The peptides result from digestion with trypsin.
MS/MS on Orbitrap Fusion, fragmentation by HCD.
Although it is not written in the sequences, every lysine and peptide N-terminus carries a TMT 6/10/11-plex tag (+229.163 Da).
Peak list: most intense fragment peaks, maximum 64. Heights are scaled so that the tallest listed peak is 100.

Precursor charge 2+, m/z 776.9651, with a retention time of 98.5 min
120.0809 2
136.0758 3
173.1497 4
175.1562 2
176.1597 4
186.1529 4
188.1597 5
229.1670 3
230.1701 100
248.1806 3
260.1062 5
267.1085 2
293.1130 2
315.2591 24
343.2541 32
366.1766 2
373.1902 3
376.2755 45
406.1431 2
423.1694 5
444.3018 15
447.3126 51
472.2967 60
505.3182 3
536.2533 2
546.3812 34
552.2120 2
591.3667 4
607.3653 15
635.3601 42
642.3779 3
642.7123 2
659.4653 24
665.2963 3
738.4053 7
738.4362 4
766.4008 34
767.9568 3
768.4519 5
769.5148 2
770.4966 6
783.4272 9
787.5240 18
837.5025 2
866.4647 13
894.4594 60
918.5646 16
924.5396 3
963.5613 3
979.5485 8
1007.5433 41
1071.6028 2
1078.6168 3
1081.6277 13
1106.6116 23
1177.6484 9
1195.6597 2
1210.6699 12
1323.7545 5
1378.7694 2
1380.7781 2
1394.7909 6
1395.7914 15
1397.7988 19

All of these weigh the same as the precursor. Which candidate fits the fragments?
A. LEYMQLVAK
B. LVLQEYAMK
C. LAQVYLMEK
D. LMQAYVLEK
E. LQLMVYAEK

(A)

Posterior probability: 0.99
Matched peaks: 230.1701: cleaved tag; 894.4594: b5; 472.2967: b2; 447.3126: y2; 376.2755: y1; 635.3601: b3; 1007.5433: b6; 546.3812: y3; 766.4008: b4; 343.2541: b1; 659.4653: y4; 315.2591: a1; 1106.6116: b7; 787.5240: y5; 918.5646: y6; 444.3018: a2; 607.3653: a3; 1081.6277: y7; 866.4647: a5; 1210.6699: y8; 1177.6484: b8; 979.5485: a6; 738.4053: a4; 770.4966: y5-NH3; 423.1694: internal-YMQ; 260.1062: internal-MQ; 768.4519: parent-NH3++; 767.9568: parent-H2O++; 373.1902: internal-MQL; 1078.6168: a7; 136.0758: imm(Y); 552.2120: internal-EYMQ; 536.2533: internal-YMQL; 293.1130: internal-EY